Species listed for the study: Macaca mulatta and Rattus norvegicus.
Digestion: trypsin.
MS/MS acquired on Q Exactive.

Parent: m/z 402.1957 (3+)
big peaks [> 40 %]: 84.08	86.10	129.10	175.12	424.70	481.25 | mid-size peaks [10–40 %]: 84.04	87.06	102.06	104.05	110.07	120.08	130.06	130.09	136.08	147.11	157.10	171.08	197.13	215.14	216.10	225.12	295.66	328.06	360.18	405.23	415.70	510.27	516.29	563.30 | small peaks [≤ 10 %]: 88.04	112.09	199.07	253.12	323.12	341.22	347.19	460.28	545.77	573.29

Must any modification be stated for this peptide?
No modifications to list.

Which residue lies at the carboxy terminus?
It is arginine (R).

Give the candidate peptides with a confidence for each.
NELEEMQRR, probability 0.99

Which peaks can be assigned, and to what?
84.04 is imm(E-H2O) | 86.10 is imm(L/I) | 87.06 is a1 | 102.06 is imm(E) | 104.05 is imm(M) | 112.09 is imm(R-NH3) | 175.12 is y1 | 216.10 is a2 | 295.66 is y4++ | 360.18 is y5++ | 415.70 is y6-H2O++ | 424.70 is y6++ | 481.25 is y7++ | 545.77 is y8++ | 573.29 is y4-NH3

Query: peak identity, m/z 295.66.
The signal at m/z 295.66 corresponds to y4++, namely the last 4 residues (MQRR), charge 2+.

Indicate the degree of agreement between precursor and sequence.
Theory gives m/z 402.1961; the error is then -1.1 ppm.

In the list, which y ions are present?
y1, y4, y5, y6, y7 and y8.